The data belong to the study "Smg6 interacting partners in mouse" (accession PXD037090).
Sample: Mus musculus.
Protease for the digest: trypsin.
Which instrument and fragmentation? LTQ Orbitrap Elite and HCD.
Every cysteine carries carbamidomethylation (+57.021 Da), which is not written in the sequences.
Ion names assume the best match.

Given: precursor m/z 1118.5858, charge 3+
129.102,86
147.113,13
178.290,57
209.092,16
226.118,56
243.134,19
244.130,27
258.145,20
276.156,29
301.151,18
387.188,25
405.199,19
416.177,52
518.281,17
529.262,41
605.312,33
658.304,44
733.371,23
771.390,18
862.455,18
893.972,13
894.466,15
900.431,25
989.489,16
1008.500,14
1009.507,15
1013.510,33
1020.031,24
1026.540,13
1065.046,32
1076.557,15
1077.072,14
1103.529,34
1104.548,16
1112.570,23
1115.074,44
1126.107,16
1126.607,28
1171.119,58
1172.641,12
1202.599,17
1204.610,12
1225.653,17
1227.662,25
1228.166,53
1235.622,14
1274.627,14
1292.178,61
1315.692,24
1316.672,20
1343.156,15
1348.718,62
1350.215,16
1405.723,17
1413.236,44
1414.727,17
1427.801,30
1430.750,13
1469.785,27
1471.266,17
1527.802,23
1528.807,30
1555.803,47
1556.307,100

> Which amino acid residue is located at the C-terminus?
Lysine (K)

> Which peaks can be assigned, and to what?
147.11 → y(1) +K
276.16 → y(2) +E
405.20 → y(3) +E
518.28 → y(4) +L
605.31 → y(5) +S
733.37 → y(6) +Q
989.49 → y(8) +QQ
1103.53 → y(9) +N
1202.60 → y(10) +V
1315.69 → y(11) +L
893.97 → y(15)++
1008.50 → y(17)++ +ND
1065.05 → y(18)++ +L
1171.12 → y(20)++ +IV
1227.66 → y(21)++ +I
1292.18 → y(22)++ +E
1348.72 → y(23)++ +L
1413.24 → y(24)++ +E
1469.79 → y(25)++ +L
1555.80 → y(27)++ +GD
244.13 → b(2) +DK
301.15 → b(3) +G
416.18 → b(4) +D
529.26 → b(5) +L
658.30 → b(6) +E
771.39 → b(7) +L
900.43 → b(8) +E
1013.51 → b(9) +I
1126.61 → b(10) +I
1225.65 → b(11) +V
862.46 → b(15)++
1020.03 → b(18)++ +VTD
1126.11 → b(20)++ +LV
129.10 → y(1)-H2O
258.15 → y(2)-H2O
387.19 → y(3)-H2O
226.12 → b(2)-H2O
1112.57 → prec-H2O+++
243.13 → int LE
894.47 → y(15)++ 13C
1228.17 → y(21)++ 13C
1556.31 → y(27)++ 13C

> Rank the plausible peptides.
DKGDLELEIIVLNDRVTDLVNQQQSLEEK (prob. 0.99)